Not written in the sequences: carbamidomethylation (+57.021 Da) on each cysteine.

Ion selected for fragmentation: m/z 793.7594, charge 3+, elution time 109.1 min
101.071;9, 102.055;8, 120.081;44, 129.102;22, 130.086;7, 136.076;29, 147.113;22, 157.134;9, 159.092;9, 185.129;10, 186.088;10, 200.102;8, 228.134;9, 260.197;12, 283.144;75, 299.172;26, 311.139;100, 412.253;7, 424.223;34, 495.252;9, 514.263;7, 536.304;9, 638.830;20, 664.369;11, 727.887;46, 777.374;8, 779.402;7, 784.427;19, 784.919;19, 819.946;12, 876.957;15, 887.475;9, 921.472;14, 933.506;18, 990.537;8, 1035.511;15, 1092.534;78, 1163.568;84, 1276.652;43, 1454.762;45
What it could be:
1. AGANSLLNALPEEVIQHTFNLK (0.90)
Elemental formula: C106H171N29O33; Theoretical neutral mass: 2378.2594 Da; Mass error: -1.3 ppm; Share of listed intensity explained: 37%; Cleavages seen: 9 of 21; Observed mass: 2378.256 Da; Order not shown by the fragments: A1-A3, N4-L6, P11-I15, Q16-N20
Ion assignments: a2 at 101.071; Imm-E at 102.055; Imm-F at 120.081; y1-H2O at 129.102; y1-NH3 at 130.086; y1 at 147.113; b3 at 200.102; y2 at 260.197; internal LNA at 299.172; internal LLNA at 412.253; b6 at 514.263; y12^2+ at 727.887; y13^2+ at 784.427; y14^2+ at 819.946; y15^2+ at 876.957; y7 at 887.475; b18-NH3^2+ at 921.472; y16^2+ at 933.506; y12 at 1454.762

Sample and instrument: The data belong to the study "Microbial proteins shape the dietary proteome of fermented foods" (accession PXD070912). Sample conditions: material: tempeh; extract: SDS lysate, S-Trap tryptic peptides. Enzymatic digestion was performed using trypsin. Precursors were fragmented using HCD; instrument: Orbitrap Exploris 480.